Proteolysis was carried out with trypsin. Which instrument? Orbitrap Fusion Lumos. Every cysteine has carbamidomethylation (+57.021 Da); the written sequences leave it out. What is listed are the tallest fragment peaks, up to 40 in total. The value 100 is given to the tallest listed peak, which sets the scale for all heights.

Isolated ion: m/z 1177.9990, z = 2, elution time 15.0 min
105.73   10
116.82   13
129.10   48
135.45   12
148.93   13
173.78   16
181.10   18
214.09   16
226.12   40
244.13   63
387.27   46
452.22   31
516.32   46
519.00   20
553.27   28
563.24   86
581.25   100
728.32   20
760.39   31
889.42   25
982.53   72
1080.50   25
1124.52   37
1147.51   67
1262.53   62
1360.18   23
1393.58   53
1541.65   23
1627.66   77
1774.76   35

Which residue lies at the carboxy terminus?
That is valine (V).

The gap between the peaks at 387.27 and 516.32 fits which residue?
The gap comes to 129.05. The residue that fits is glutamate (E), residue mass 129.04.

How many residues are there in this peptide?
A total of 19 residues.

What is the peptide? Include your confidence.
(pyro)-QPDKEFSFMDEEEEDEIRV
Assignment confidence: 99%

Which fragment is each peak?
387.27 → y3
516.32 → y4
760.39 → y6
889.42 → y7
1147.51 → y9
1262.53 → y10
1393.58 → y11
1627.66 → y13
1774.76 → y14
452.22 → b4
581.25 → b5
728.32 → b6
563.24 → b5-H2O
181.10 → a2
244.13 → int. DK